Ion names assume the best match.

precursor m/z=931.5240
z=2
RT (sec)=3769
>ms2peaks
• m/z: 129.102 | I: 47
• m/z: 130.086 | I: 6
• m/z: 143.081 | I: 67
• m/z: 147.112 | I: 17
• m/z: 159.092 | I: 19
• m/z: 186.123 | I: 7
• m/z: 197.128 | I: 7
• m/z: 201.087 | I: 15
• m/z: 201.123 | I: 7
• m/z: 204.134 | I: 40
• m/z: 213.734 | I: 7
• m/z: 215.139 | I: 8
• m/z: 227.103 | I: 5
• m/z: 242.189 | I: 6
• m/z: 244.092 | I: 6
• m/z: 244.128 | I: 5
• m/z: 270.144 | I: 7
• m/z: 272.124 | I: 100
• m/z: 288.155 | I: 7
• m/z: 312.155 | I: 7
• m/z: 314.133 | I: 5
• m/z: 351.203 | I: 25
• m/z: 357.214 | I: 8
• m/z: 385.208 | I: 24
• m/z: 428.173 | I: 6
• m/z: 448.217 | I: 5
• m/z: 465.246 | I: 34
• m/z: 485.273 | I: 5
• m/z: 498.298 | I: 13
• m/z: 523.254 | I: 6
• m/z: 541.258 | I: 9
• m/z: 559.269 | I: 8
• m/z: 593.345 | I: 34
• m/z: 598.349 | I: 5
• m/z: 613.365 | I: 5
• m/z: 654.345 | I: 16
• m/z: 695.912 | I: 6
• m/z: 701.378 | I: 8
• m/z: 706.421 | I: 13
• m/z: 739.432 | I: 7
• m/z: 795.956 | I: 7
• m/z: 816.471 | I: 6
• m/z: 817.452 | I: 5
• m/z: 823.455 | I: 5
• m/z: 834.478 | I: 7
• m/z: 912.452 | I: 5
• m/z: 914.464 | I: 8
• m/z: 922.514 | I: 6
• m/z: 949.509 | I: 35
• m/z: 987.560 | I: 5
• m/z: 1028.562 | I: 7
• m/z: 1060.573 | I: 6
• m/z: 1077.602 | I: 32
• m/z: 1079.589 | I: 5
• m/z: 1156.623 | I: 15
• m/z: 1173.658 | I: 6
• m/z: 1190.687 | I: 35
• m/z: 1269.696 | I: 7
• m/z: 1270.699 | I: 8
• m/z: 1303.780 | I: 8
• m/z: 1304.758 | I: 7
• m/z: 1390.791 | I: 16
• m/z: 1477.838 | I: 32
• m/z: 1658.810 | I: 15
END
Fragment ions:
y1 147.112
y2 204.134
y3 351.203
y4 465.246
y5 593.345
y6 706.421
y7 834.478
y8 949.509
y9 1077.602
y10 1190.687
y11 1303.780
y12 1390.791
y12^2 695.912
y13 1477.838
y14^2 795.956
b2 143.081
b3 272.124
b4 385.208
b6 559.269
b10 1028.562
b11 1156.623
b12 1269.696
y1-18 129.102
y1-17 130.086
y2-18 186.123
y4-17 448.217
y7-17 817.452
y9-17 1060.573
y10-17 1173.658
b6-18 541.258
b7-18 654.345
a3 244.128
a4 357.214
prec-18^2 922.514
int AE 201.087
int IS 201.123
int DQ 244.092
int ISS-18 270.144
int ISS 288.155
int LKDQ 485.273
b12 isotope 1270.699
Potential peptides: {"AAEISSILKDQIKNFGK": 0.99}
Modified residues: none | Calculated monoisotopic mass: 1861.0309 Da | Precursor mass error: +1.4 ppm | Backbone bonds with an ion: 15 of 16 | Precursor neutral mass: 1861.033 Da | Residues the ladder does not order: none

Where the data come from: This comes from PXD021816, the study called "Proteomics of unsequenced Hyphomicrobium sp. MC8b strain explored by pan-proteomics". This sample is of Hyphomicrobium sp. MC8b origin. The sample: strain: MC8b; material: cells; medium: mineral minimal medium; time: exponential phase; genome: PRJEB40967. Peptides were produced with trypsin as the protease. Instrument: Q Exactive HF.